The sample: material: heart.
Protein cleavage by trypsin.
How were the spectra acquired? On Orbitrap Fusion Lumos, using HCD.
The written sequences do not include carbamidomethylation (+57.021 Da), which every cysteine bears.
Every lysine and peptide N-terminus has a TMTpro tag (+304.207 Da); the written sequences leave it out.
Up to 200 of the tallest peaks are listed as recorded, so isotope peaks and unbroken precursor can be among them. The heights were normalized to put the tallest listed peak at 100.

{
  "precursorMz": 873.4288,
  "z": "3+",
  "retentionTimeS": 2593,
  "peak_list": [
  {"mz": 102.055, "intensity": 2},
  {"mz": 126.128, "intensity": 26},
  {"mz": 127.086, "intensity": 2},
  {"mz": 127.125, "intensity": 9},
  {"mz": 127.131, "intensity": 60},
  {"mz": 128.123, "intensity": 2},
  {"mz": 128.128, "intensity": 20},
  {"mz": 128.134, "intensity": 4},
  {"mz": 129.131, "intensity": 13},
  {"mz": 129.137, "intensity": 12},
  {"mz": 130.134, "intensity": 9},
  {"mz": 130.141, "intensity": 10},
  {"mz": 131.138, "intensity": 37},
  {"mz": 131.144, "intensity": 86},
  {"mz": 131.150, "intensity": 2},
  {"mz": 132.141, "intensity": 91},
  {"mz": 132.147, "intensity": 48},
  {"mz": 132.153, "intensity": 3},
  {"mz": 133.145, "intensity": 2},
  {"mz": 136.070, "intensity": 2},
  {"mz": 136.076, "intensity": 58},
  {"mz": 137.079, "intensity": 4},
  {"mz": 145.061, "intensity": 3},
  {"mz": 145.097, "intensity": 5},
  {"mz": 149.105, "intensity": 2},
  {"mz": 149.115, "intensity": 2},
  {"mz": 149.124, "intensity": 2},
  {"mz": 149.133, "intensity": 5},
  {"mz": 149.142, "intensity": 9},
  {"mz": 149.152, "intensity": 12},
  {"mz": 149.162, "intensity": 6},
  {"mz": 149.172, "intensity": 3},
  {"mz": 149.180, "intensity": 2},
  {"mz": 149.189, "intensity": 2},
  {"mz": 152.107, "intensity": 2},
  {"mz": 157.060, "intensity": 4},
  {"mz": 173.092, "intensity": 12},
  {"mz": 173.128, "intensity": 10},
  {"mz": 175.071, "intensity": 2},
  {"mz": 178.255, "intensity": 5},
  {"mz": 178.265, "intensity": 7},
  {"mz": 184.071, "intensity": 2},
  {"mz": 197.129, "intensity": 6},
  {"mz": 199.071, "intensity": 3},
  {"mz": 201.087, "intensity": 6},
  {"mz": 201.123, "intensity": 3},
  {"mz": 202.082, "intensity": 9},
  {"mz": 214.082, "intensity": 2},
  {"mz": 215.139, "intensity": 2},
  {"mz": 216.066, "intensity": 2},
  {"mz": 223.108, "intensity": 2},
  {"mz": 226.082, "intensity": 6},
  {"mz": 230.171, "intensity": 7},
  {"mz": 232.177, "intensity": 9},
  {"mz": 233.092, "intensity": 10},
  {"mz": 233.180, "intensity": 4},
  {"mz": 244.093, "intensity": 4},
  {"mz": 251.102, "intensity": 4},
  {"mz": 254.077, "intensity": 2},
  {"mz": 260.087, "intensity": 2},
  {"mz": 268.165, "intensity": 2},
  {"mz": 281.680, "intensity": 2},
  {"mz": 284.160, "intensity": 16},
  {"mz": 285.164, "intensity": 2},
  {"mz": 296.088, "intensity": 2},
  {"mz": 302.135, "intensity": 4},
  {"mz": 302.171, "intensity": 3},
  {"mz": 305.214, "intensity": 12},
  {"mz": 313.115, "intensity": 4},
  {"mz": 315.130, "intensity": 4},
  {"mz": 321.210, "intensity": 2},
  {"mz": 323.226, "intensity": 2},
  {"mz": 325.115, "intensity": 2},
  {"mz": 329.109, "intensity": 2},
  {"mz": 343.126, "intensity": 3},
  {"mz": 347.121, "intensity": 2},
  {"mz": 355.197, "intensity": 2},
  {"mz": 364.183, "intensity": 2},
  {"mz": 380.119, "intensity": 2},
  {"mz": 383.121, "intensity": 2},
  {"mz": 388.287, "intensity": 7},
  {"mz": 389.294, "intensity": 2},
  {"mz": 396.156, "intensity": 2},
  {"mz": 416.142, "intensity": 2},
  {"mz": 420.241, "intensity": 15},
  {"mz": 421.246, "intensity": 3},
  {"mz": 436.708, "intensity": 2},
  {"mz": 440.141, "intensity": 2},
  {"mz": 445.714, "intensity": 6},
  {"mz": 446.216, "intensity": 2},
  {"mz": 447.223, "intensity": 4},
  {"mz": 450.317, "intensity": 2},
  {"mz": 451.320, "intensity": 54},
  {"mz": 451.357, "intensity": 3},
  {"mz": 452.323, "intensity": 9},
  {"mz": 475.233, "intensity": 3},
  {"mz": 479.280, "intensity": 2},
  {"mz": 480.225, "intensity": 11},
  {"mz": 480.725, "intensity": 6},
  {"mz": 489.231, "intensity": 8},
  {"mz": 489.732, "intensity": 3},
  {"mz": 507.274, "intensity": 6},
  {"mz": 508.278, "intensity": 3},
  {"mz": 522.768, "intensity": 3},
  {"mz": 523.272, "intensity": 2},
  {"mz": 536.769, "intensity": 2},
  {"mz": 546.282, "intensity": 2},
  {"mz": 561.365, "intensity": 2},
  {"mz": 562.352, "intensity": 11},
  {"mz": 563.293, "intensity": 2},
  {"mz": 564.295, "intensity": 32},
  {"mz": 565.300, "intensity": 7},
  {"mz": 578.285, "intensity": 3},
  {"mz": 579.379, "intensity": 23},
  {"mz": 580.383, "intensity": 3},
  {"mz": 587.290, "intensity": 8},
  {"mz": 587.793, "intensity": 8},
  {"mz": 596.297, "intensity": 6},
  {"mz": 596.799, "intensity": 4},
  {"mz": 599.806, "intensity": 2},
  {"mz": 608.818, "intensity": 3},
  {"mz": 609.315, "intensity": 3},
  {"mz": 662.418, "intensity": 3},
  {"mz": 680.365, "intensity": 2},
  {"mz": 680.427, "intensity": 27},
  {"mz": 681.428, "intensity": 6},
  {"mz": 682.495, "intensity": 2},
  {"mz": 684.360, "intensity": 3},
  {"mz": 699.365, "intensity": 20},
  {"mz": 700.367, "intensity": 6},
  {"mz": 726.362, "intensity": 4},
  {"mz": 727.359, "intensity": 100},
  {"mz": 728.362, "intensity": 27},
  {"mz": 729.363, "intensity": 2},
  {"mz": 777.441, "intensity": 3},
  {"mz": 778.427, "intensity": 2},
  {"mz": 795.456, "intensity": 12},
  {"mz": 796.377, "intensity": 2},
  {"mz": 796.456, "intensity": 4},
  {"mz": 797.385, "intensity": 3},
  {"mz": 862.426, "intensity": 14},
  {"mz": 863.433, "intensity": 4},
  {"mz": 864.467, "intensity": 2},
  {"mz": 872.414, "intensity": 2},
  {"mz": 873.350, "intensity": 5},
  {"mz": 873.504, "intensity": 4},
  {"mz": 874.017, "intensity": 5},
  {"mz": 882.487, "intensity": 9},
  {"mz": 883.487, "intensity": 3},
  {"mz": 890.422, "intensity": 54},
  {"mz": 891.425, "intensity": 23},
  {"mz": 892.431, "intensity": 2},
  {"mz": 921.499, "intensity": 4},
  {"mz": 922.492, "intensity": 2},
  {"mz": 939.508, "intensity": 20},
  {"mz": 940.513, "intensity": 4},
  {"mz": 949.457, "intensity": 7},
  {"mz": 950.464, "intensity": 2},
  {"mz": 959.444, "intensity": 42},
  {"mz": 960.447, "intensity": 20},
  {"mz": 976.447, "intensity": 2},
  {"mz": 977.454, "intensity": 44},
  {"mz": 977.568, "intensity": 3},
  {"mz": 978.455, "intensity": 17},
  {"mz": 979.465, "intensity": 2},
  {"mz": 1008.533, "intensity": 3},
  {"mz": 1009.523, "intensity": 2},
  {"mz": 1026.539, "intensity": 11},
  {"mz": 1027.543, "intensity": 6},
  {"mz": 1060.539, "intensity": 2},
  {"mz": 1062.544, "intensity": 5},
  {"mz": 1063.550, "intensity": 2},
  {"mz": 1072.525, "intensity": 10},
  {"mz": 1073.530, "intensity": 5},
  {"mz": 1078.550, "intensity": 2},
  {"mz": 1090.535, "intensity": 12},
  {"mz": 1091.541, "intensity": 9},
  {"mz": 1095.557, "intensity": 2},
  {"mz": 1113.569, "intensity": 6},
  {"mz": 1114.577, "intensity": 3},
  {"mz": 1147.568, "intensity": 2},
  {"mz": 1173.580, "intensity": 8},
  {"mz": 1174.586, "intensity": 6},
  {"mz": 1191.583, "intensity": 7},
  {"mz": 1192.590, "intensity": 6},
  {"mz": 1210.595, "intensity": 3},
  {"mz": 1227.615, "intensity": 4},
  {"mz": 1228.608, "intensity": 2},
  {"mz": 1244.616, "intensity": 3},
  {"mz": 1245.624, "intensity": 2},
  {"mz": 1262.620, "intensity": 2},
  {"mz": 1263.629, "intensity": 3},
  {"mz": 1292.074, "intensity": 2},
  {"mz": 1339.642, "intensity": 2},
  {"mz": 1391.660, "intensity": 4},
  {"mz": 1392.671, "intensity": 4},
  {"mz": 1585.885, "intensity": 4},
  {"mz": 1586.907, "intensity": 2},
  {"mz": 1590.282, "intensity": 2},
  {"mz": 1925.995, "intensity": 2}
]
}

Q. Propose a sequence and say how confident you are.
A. DSGYYSLTAENSSGSDTQK (confidence 99%)

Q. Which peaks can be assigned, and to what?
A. 102.055 (Imm-E), 126.128 (reporter), 127.125 (reporter), 127.131 (reporter), 128.123 (reporter), 128.128 (reporter), 128.134 (reporter), 129.131 (reporter), 129.137 (reporter), 130.134 (reporter), 130.141 (reporter), 131.138 (reporter), 131.144 (reporter), 131.150 (reporter), 132.141 (reporter), 132.147 (reporter), 132.153 (reporter), 133.145 (reporter), 136.076 (Imm-Y), 137.079 (Imm-Y isotope), 145.061 (int SG), 145.097 (int TA-CO), 157.060 (int SS-H2O), 173.092 (int TA), 173.128 (int SL-CO), 175.071 (int SS), 184.071 (int NS-H2O), 197.129 (int LT-H2O), 201.087 (int AE), 201.123 (int SL), 202.082 (int NS), 215.139 (int LT), 223.108 (int YS-CO), 226.082 (int EN-H2O), 233.092 (int YS-H2O), 244.093 (int EN), 251.102 (int YS), 260.087 (int GSD), 281.680 (y2-NH3++), 284.160 (int SLT-H2O), 285.164 (int SLT-H2O isotope), 302.135 (int TAE), 302.171 (int SLT), 305.214 (tag ion), 315.130 (int AEN), 347.121 (int SGSD), 420.241 (b1+), 421.246 (b1+ isotope), 451.320 (y1+), 452.323 (y1+ isotope), 479.280 (a2+), 507.274 (b2+), 508.278 (b2+ isotope), 546.282 (b3-H2O+), 561.365 (y2-H2O+), 562.352 (y2-NH3+), 564.295 (b3+), 565.300 (b3+ isotope), 579.379 (y2+), 580.383 (y2+ isotope), 662.418 (y3-H2O+), 680.427 (y3+), 681.428 (y3+ isotope), 699.365 (a4+), 700.367 (a4+ isotope), 727.359 (b4+), 728.362 (b4+ isotope), 729.363 (b4+ 2nd isotope), 777.441 (y4-H2O+), 778.427 (y4-NH3+), 795.456 (y4+), 796.456 (y4+ isotope), 862.426 (a5+), 863.433 (a5+ isotope), 864.467 (y5-H2O+), 882.487 (y5+), 883.487 (y5+ isotope), 890.422 (b5+), 891.425 (b5+ isotope), 892.431 (b5+ 2nd isotope), 921.499 (y6-H2O+), 939.508 (y6+), 940.513 (y6+ isotope), 949.457 (a6+), 950.464 (a6+ isotope), 959.444 (b6-H2O+), 960.447 (b6-H2O+ isotope), 977.454 (b6+), 978.455 (b6+ isotope), 979.465 (b6+ 2nd isotope), 1008.533 (y7-H2O+), 1026.539 (y7+), 1027.543 (y7+ isotope), 1062.544 (a7+), 1063.550 (a7+ isotope), 1072.525 (b7-H2O+), 1073.530 (b7-H2O+ isotope), 1090.535 (b7+), 1091.541 (b7+ isotope), 1095.557 (y8-H2O+), 1113.569 (y8+), 1114.577 (y8+ isotope), 1173.580 (b8-H2O+), 1174.586 (b8-H2O+ isotope), 1191.583 (b8+), 1192.590 (b8+ isotope), 1210.595 (y9-NH3+), 1227.615 (y9+), 1228.608 (y9+ isotope), 1244.616 (b9-H2O+), 1245.624 (b9-H2O+ isotope), 1262.620 (b9+), 1263.629 (b9+ isotope), 1339.642 (y10-NH3+), 1391.660 (b10+), 1392.671 (b10+ isotope)

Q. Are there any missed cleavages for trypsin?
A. The peptide contains none.

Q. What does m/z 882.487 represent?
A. The peak at m/z 882.487 comes from y5+, that is, the last 5 residues (SDTQK), charge 1+.

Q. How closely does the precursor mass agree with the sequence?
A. The computed m/z is 873.4286; the error is therefore +0.2 ppm.

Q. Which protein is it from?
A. Titin (Ttn, A2ASS6), residues 20754 to 20772.